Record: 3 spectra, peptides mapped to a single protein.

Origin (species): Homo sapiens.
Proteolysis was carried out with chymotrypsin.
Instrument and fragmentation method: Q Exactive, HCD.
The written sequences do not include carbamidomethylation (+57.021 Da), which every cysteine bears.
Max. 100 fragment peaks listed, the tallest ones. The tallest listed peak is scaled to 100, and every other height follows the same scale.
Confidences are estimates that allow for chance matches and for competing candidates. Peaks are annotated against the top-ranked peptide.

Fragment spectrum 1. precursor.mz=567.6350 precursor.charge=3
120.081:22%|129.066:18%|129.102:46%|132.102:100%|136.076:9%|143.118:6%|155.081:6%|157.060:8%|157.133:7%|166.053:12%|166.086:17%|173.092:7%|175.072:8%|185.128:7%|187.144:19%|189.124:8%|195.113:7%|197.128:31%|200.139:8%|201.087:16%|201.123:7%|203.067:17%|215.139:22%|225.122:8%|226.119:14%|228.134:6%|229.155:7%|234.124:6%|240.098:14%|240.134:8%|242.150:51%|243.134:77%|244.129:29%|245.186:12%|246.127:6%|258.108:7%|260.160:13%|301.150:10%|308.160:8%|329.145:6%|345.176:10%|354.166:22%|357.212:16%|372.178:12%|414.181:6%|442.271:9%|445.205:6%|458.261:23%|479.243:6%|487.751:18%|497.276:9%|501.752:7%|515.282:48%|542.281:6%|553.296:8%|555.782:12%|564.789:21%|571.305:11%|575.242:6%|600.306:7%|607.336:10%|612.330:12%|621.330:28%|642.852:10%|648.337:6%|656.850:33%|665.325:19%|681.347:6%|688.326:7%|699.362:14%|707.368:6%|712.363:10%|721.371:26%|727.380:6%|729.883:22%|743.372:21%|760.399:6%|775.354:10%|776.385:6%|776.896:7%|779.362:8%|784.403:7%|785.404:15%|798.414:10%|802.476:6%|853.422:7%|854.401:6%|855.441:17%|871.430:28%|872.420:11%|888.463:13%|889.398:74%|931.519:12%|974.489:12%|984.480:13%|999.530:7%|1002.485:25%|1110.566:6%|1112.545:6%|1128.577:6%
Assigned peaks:
y1: 132.10
y2: 260.16
b2: 244.13
b3: 345.18
b3^2: 173.09
b4: 458.26
b5: 515.28
b6: 612.33
b7: 743.37
b8: 871.43
b9: 999.53
b10: 1128.58
b10^2: 564.79
b11^2: 621.33
b12^2: 656.85
b13^2: 721.37
b14^2: 785.40
y2-H2O: 242.15
y2-NH3: 243.13
y3-NH3: 372.18
b2-H2O: 226.12
b5-H2O: 497.28
b8-H2O: 853.42
b8-NH3: 854.40
b10-H2O: 1110.57
b10-H2O^2: 555.78
b12-NH3^2: 648.34
b13-H2O^2: 712.36
internal AEQ: 329.15
internal GPMQ: 414.18
internal PMQKEL: 727.38
Top candidate: KDTLGPMQKELAEQL (high)

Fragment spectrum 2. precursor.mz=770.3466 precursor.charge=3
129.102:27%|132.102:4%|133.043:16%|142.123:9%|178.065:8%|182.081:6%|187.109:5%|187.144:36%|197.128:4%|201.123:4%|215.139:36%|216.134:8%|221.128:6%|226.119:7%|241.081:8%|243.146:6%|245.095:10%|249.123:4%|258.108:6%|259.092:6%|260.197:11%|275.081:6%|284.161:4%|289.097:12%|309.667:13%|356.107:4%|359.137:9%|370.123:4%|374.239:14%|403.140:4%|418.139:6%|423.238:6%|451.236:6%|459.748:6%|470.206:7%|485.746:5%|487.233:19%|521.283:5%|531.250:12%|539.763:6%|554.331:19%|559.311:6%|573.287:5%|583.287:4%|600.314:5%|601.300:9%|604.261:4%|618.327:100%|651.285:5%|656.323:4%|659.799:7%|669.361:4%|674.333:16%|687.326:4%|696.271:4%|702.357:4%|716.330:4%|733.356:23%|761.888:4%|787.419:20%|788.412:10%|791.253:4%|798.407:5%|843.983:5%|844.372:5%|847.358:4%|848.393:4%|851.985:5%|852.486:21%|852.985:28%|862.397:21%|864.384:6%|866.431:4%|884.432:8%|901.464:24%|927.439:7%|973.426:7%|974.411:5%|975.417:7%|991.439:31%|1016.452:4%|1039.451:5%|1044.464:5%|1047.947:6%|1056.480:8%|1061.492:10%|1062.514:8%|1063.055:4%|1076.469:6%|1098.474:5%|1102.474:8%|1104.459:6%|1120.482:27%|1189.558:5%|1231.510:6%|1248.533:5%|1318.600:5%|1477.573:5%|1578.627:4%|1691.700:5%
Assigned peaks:
y1: 132.10
y2: 260.20
y3: 374.24
y5: 618.33
y5^2: 309.67
y6: 733.36
y7: 862.40
y8: 991.44
y9: 1120.48
y10: 1248.53
y17^2: 1047.95
y18^2: 1098.47
b2: 215.14
b5: 559.31
b6: 674.33
b7: 787.42
b8: 901.46
b8^2: 451.24
b9: 1061.49
b9^2: 531.25
b10: 1189.56
b11: 1318.60
b11^2: 659.80
b14: 1691.70
y5-CH4SO: 554.33
y5-NH3: 601.30
y6-NH3: 716.33
y8-CH4SO: 927.44
y8-H2O: 973.43
y8-NH3: 974.41
y9-CH4SO: 1056.48
y9-H2O: 1102.47
y10-NH3: 1231.51
y11-NH3^2: 696.27
b2-H2O: 197.13
b3-H2O: 284.16
b6-H2O: 656.32
b8-NH3: 884.43
b9-NH3: 1044.46
b11-NH3^2: 651.29
a2: 187.14
internal SK: 216.13
internal EE-H2O: 241.08
internal NK: 243.15
internal PM(ox): 245.10
internal QE: 258.11
internal EE: 259.09
internal NC: 275.08
internal CQ: 289.10
internal PM(ox)N: 359.14
internal NCQ: 403.14
internal CQE: 418.14
internal PM(ox)NK: 487.23
imm C(cam): 133.04
Top candidate: ITSKEDLNCQEEEDPM(ox)NKL (high)

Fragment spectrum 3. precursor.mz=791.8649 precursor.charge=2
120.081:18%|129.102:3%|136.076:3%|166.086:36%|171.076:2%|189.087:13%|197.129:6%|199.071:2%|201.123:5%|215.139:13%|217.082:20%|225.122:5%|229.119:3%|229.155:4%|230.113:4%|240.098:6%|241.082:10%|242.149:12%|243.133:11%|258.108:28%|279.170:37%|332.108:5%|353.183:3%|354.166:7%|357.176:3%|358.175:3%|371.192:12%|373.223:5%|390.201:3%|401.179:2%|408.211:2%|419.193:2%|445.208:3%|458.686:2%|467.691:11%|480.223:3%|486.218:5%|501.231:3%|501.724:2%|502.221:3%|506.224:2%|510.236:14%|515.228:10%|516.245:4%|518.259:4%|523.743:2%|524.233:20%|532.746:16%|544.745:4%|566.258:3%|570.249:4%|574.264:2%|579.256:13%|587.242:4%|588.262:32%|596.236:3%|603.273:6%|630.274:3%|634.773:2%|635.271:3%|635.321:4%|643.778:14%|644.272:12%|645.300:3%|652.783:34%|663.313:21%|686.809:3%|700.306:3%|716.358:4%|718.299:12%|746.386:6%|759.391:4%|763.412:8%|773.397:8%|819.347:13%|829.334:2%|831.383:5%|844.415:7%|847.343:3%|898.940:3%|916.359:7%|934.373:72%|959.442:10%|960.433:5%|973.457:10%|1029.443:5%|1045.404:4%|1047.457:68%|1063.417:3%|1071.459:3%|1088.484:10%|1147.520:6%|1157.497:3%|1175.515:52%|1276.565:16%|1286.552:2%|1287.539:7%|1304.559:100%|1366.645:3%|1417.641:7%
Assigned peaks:
y1: 166.09
y2: 279.17
y3: 408.21
y11: 1366.65
b2: 217.08
b3: 332.11
b6: 718.30
b7: 819.35
b8: 934.37
b8^2: 467.69
b9: 1047.46
b9^2: 524.23
b10: 1175.52
b10^2: 588.26
b11: 1304.56
b11^2: 652.78
b12: 1417.64
y3-H2O: 390.20
y4-H2O: 518.26
b2-H2O: 199.07
b8-H2O: 916.36
b8-H2O^2: 458.69
b9-H2O: 1029.44
b9-H2O^2: 515.23
b10-H2O: 1157.50
b10-H2O^2: 579.26
b11-H2O: 1286.55
b11-NH3: 1287.54
b11-H2O^2: 643.78
b11-NH3^2: 644.27
a2: 189.09
a10: 1147.52
a11: 1276.57
internal DL-CO: 201.12
internal EL-CO: 215.14
internal EL-H2O: 225.12
internal DL: 229.12
internal QE-CO: 230.11
internal QE-H2O: 240.10
internal LQ: 242.15
internal EL: 243.13
internal QE: 258.11
internal LQE-H2O: 353.18
internal DLQ: 357.18
internal LQE: 371.19
internal DLQE: 486.22
internal EDTR: 502.22
imm F: 120.08
Top candidate: SEDTRETDLQELF (high)

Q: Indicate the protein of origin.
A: Eukaryotic translation initiation factor 3 subunit G (EIF3G, O75821).

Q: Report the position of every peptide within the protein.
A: ITSKEDLNCQEEEDPMNKL (131-149), KDTLGPMQKELAEQL (172-186), SEDTRETDLQELF (247-259).

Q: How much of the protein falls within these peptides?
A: Together they cover 47 out of 320 residues (15%).